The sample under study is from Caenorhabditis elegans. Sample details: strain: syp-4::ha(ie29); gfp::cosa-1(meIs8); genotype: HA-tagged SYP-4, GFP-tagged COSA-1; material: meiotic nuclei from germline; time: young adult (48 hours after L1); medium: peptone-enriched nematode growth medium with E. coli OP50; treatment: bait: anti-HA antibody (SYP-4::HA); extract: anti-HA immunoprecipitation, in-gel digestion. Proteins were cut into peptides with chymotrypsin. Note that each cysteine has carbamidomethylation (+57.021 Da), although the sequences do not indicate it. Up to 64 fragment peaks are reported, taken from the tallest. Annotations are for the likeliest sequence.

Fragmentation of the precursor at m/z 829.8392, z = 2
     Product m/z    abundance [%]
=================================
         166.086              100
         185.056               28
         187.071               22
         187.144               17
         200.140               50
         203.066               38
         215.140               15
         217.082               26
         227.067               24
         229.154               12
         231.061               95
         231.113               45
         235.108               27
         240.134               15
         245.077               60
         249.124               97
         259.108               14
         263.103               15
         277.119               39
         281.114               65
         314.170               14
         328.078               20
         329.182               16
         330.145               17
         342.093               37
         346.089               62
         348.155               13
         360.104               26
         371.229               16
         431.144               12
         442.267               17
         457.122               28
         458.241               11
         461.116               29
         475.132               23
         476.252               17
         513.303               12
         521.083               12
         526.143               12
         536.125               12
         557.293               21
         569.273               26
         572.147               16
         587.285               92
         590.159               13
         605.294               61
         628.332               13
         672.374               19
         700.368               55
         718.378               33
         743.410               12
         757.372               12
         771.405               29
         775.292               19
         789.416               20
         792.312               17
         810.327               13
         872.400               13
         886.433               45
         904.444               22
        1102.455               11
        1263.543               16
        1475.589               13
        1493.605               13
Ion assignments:
166.086,y1
187.071,AD internal
200.140,AK internal
203.066,DD-CO internal
217.082,DE-CO internal
227.067,DE-H2O internal
231.061,DD internal
245.077,DE internal
249.124,a2
259.108,b2-H2O
263.103,y2-H2O
277.119,b2
281.114,y2
314.170,ELA internal
329.182,AKE internal
330.145,b3-H2O
342.093,DED-H2O internal
346.089,DDD internal
348.155,b3
360.104,DED internal
371.229,KEL internal
431.144,ADED internal
442.267,AKEL internal
458.241,b4-H2O
461.116,DDDD internal
475.132,DEDD internal
476.252,b4
587.285,b5-H2O
605.294,b5
700.368,b6-H2O
718.378,b6
771.405,b7-H2O
789.416,b7
886.433,b8-H2O
904.444,b8
1263.543,b11
1475.589,b13-H2O
1493.605,b13
Candidate: EFAKELADEDDDDF
Confidence: 99%
Also possible: none found
PTMs: none | Precursor error: +0.4 ppm | Source protein: 26S proteasome non-ATPase regulatory subunit 3 (rpn-3, Q04908) | Protein's organism: Caenorhabditis elegans | Precursor neutral mass: 1657.664 Da | Order not fixed by the main ion series: E1-F2, E9-D11